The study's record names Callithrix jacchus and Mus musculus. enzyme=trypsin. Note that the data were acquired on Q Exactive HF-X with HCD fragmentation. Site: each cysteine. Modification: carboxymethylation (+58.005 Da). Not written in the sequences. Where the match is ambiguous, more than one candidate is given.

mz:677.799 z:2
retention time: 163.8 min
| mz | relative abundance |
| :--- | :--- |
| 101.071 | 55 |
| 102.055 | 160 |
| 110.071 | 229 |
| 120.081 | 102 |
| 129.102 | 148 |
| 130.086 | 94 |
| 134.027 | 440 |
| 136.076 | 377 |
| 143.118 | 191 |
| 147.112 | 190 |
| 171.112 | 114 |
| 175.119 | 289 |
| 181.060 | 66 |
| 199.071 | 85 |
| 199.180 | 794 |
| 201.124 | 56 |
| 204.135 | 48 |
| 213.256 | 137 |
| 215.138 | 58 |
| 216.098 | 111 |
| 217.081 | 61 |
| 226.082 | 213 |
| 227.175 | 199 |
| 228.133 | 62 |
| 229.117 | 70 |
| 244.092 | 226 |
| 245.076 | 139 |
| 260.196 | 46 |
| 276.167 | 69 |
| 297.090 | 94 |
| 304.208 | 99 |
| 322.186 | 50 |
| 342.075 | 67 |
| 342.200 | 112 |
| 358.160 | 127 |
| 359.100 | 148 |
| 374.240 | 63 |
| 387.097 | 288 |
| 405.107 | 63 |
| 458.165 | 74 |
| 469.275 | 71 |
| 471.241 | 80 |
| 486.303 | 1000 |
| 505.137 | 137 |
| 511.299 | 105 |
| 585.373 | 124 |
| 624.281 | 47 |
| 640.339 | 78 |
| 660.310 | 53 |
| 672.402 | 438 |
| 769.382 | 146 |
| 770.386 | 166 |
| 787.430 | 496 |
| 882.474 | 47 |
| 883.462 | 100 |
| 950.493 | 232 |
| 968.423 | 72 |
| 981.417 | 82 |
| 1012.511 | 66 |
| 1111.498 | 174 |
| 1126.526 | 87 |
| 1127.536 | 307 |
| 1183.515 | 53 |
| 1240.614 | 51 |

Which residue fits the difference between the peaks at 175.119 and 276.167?
Gap of 101.048 observed, consistent with residue mass 101.048 for threonine (T).

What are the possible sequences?
ENCYDSVPITR
Confidence: confident, 99%
Runners-up: nothing close

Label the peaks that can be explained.
175.12 [y1], 276.17 [y2], 486.30 [y4], 585.37 [y5], 672.40 [y6], 787.43 [y7], 950.49 [y8], 1111.50 [y9], 244.09 [b2], 405.11 [b3], 469.28 [y4-17], 226.08 [b2-18], 387.10 [b3-18], 102.06 [a1], 216.10 [a2], 215.14 [int(IT)], 136.08 [Y immonium]
Probably mixed in: ILDEIEEHNIK (2+, m/z 676.86): 147.11 [y1], 227.18 [b2], 260.20 [y2], 342.20 [b3], 374.24 [y3], 471.24 [b4], 511.30 [y4], 640.34 [y5], 769.38 [y6]